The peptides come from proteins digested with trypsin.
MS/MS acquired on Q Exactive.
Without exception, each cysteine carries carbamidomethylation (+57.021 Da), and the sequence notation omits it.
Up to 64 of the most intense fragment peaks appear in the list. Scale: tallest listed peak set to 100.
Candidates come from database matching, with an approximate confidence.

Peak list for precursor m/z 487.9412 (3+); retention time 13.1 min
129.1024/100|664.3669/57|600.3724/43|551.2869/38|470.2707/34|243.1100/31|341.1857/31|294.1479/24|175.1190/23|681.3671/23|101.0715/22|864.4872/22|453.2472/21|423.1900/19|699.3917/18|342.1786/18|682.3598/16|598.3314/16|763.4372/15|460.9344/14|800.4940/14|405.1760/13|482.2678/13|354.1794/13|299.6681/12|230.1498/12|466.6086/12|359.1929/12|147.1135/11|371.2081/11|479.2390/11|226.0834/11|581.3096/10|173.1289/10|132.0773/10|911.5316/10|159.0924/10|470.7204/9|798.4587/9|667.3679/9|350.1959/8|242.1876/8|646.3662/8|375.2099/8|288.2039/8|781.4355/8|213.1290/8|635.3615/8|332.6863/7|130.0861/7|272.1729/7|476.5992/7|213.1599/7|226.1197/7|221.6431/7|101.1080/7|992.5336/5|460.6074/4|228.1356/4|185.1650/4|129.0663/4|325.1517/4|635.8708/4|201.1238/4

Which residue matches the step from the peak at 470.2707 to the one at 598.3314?
The two peaks differ by 128.0607; this matches glutamine (Q), residue mass 128.0586.

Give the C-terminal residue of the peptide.
Lysine [K].

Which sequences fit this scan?
- KNQVQTVIKEM(ox)K (confidence 99%)

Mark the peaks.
{"101.0715": "immonium Q", "101.1080": "a1", "129.1024": "y1-H2O", "130.0861": "y1-NH3", "147.1135": "y1", "173.1289": "int(TV-CO)", "185.1650": "int(VI-CO)", "201.1238": "int(TV)", "213.1599": "int(VI)", "226.1197": "b2-NH3", "228.1356": "int(QV)", "230.1498": "y2-CH4SO", "242.1876": "int(IK)", "243.1100": "int(NQ)", "294.1479": "y2", "299.6681": "b5++", "332.6863": "y5++", "341.1857": "b6-H2O++", "342.1786": "int(NQV)", "350.1959": "b6++", "354.1794": "b3-NH3", "359.1929": "y3-CH4SO", "371.2081": "b3", "405.1760": "y3-H2O", "423.1900": "y3", "453.2472": "b4-NH3", "466.6086": "parent-CH4SO+++", "470.2707": "b4", "482.2678": "parent-NH3+++", "551.2869": "y4", "581.3096": "b5-NH3", "598.3314": "b5", "600.3724": "y5-CH4SO", "635.3615": "y11-CH4SO++", "646.3662": "y5-H2O", "664.3669": "y5", "667.3679": "y11++", "681.3671": "b6-H2O", "682.3598": "b6-NH3", "699.3917": "b6", "763.4372": "y6", "781.4355": "b7-NH3", "798.4587": "b7", "800.4940": "y7-CH4SO", "864.4872": "y7", "911.5316": "b8", "992.5336": "y8"}